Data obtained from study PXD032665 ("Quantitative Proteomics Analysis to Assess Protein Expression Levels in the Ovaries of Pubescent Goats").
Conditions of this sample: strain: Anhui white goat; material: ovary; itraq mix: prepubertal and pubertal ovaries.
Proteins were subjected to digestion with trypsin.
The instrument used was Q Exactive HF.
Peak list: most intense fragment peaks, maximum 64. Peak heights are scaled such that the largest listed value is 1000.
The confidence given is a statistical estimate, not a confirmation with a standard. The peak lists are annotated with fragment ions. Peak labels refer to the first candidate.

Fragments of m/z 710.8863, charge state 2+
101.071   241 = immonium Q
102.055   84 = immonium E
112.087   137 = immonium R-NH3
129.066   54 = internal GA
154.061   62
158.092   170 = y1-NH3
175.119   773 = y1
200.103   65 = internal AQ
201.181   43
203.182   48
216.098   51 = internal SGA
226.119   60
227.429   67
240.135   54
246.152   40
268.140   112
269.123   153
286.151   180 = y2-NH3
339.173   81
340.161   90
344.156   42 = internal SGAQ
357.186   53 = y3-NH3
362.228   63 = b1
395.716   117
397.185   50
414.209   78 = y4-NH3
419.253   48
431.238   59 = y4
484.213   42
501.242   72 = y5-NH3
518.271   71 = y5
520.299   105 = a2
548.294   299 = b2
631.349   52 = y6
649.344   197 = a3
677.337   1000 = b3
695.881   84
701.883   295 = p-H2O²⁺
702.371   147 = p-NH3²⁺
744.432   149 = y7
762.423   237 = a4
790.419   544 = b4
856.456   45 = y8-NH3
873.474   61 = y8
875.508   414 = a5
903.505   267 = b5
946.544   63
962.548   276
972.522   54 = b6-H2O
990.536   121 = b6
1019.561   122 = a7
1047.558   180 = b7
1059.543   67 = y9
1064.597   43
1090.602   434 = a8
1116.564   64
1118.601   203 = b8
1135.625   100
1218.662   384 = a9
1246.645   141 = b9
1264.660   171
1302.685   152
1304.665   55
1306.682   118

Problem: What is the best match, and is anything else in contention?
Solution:
1. [iTRAQ8plex]-GE[Carbamidomethyl]EILSGAQR	very likely, 90%

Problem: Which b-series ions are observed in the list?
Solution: b1, b2, b3, b4, b5, b6, b7, b8 and b9.

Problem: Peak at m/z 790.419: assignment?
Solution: m/z 790.419 corresponds to b4, i.e. the first 4 residues (GEEI), charge 1+.

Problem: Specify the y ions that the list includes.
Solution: y1, y4, y5, y6, y7, y8 and y9.

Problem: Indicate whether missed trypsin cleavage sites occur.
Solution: The peptide contains none.